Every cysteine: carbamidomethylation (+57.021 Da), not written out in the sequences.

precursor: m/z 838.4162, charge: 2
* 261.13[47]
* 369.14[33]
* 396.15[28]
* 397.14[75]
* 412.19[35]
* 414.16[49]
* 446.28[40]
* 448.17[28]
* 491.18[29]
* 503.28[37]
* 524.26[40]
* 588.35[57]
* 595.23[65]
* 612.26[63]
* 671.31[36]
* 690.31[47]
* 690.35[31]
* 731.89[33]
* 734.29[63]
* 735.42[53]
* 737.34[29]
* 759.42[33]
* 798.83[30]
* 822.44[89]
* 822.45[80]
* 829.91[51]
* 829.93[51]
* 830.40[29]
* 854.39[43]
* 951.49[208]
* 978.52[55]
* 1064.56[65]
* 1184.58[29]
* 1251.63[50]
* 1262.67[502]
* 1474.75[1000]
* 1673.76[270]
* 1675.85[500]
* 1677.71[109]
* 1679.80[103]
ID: SNPDPTLESFAASLAR
Confidence: 0.99
PTMs: none | Calculated mass: 1674.8213 Da | Intensity explained: 57% | Bonds covered: 8 of 15 | Protein match: Small-conductance mechanosensitive channel (mcsS, A0A0H3CDV2) | Protein positions: 72-87 | Precursor neutral mass: 1674.818 Da
Peak identities: 446.28 y4+ | 588.35 y6+ | 735.42 y7+ | 822.44 y8+ | 951.49 y9+ | 1064.56 y10+ | 1262.67 y12+ | 1474.75 y14+ | 414.16 b4+ | 612.26 b6+ | 854.39 b8+ | 396.15 b4-H2O+ | 397.14 b4-NH3+ | 595.23 b6-NH3+ | 829.91 precursor-NH3++

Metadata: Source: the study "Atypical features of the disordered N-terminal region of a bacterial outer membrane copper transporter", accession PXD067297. In terms of species, the sample is from Caulobacter vibrioides NA1000. Sample conditions: strain: NA1000; medium: PYE. The proteins had been digested by trypsin. Note that the instrument was timsTOF Pro.